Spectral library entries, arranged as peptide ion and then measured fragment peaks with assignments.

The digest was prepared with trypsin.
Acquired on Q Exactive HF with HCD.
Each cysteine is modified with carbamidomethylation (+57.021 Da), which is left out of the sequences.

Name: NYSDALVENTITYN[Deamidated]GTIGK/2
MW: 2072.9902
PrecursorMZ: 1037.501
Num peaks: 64
120.08 21
129.10 50 y1-H2O
130.09 22 y1-NH3
136.08 59 immonium Y
147.11 28 y1
175.12 18
187.14 16 int TI-CO
204.13 38 y2
215.14 19 int TI
228.68 16
250.12 93 a2
254.15 16
274.10 24 int SDA
278.11 58 b2
308.13 15
317.22 15 y3
355.20 30
373.21 19
387.19 20 int SDAL
392.21 15
447.19 15
475.29 59 y5
480.17 21 b4
507.25 25
534.18 18 b5-NH3
551.21 37 b5
590.32 100 y6
592.30 20
619.27 21
647.26 24 b6-NH3
664.29 37 b6
670.30 16
693.34 20
753.38 50 y7
757.34 20
763.37 19 b7
792.31 24
822.39 20
854.43 80 y8
856.42 17
857.41 16
888.45 17
889.45 17
967.50 20 y9
969.46 21
1019.49 22
1050.52 16
1056.48 49
1068.50 63
1111.51 32
1112.52 47
1169.57 24
1182.59 49 y11
1239.59 18
1293.64 20 y12-H2O
1294.61 22 y12-NH3
1311.64 95 y12
1385.63 22
1410.71 59 y13
1429.82 27
1523.81 21 y14
1524.80 15
1587.72 44
1588.70 31
P(correct): 0.99

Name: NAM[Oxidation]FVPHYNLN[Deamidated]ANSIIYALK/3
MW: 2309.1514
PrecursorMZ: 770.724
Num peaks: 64
120.08 41 immonium F
129.10 36 y1-H2O
130.09 16 y1-NH3
136.08 100 immonium Y
138.05 20
141.07 21
143.12 8
147.11 34 y1
157.13 40 int AL-CO
158.09 64 a2
159.09 18
185.13 14 int AL
186.09 35 b2
201.12 9 int SI
207.13 8 int PH-CO
228.69 10
235.12 41 int PH
242.15 8
260.20 18 y2
267.11 10 int M[Oxidation]F-CO
269.12 12 b3-CH4SO
294.18 10
295.11 10 int M[Oxidation]F
316.09 8 b3-NH3
331.23 16 y3
333.12 31 b3
348.19 9 int IYA
353.18 8
365.22 11
394.18 11
480.19 10 b4
494.30 29 y4
512.22 13 int PHYN
607.39 28 y5
620.33 11
625.31 13 int PHYNL
720.48 9
740.34 18 int PHYNLN[Deamidated]
772.39 20
807.51 14 y7
811.37 8
817.93 15 y14^2+
827.43 8
852.45 7
857.95 11 y15-NH3^2+
866.46 54 y15^2+
885.47 9
915.99 8 y16^2+
921.54 26 y8
966.50 8
992.58 26 y9
1011.55 19
1023.52 31
1057.55 7
1063.04 10 y18^2+
1107.60 42 y10
1124.64 10
1186.59 17
1220.69 12 y11
1238.62 10
1334.73 21 y12
1497.79 20 y13
1731.92 8 y15
1732.89 9
P(correct): 0.99